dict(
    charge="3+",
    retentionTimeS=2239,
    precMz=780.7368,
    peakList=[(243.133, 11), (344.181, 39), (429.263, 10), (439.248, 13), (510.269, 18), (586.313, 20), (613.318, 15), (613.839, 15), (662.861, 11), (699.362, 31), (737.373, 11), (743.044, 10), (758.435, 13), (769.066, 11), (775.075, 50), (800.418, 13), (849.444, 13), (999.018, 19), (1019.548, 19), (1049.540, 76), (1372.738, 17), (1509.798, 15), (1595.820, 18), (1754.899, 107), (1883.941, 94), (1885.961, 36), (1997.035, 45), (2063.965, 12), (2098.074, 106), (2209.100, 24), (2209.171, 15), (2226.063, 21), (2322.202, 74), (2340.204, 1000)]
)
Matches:
  IETIEGTSHFLPMERPDLVR [fairly high, 90%]
Chemical formula: C103H166N28O32S
Calculated mass: 2339.1944 Da
Share of listed intensity explained: 80%
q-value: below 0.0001
Order not shown by the fragments: T7-S8, F10-R20
Interpreted peaks:
1372.738  y11
1509.798  y12
849.444  y14(2+)
1754.899  y15
1883.941  y16
1997.035  y17
999.018  y17(2+)
2098.074  y18
1049.540  y18(2+)
743.044  y19(3+)
243.133  b2
344.181  b3
586.313  b5
2209.100  y19-H2O
2340.204  parent

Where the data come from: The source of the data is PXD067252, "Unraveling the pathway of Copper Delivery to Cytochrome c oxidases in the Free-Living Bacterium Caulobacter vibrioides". Sample species: Caulobacter vibrioides NA1000. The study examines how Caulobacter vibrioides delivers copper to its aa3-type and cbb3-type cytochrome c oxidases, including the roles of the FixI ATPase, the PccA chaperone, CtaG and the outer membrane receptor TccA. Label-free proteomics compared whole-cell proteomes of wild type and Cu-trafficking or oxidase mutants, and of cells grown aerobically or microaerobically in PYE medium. Sample conditions: strain: NA1000; material: whole cells. Enzyme used for proteolysis: trypsin. Spectrometer: timsTOF Pro.